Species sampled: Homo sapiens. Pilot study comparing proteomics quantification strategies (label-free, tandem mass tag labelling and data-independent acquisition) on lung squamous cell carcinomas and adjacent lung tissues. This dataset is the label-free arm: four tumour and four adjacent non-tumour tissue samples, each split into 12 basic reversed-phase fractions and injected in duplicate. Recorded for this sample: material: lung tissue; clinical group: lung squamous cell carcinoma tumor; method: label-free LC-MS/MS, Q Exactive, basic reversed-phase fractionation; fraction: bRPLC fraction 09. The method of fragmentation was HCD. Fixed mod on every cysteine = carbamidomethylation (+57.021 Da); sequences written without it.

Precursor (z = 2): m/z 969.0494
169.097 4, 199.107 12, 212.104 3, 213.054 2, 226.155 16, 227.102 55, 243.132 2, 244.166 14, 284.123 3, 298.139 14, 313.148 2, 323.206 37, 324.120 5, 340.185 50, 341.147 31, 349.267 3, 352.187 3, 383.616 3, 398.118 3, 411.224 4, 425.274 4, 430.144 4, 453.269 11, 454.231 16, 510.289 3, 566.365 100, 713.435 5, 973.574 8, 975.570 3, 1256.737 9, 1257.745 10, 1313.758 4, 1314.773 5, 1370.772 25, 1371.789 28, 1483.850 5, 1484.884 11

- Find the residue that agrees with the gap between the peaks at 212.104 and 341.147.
  The spacing of 129.043 matches glutamate (E), whose residue mass is 129.043.

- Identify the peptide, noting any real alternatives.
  {"[+43.0058]-APELLGGPSVFLFPPKPK": "confident"}

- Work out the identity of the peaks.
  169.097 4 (n/a), 199.107 12 (PE-CO internal), 212.104 3 (b(2)), 213.054 2 (n/a), 226.155 16 (y(2)-H2O), 227.102 55 (PE internal), 243.132 2 (EL internal), 244.166 14 (y(2)), 284.123 3 (n/a), 298.139 14 (n/a), 313.148 2 (a(3)), 323.206 37 (PPK internal), 324.120 5 (n/a), 340.185 50 (PEL internal), 341.147 31 (b(3)), 349.267 3 (n/a), 352.187 3 (n/a), 383.616 3 (n/a), 398.118 3 (n/a), 411.224 4 (n/a), 425.274 4 (n/a), 430.144 4 (n/a), 453.269 11 (PELL internal), 454.231 16 (b(4)), 510.289 3 (PELLG internal), 566.365 100 (y(5)), 713.435 5 (y(6)), 973.574 8 (y(8)), 975.570 3 (n/a), 1256.737 9 (y(11)), 1257.745 10 (y(11) isotope), 1313.758 4 (y(12)), 1314.773 5 (y(12) isotope), 1370.772 25 (y(13)), 1371.789 28 (n/a), 1483.850 5 (y(14)), 1484.884 11 (n/a)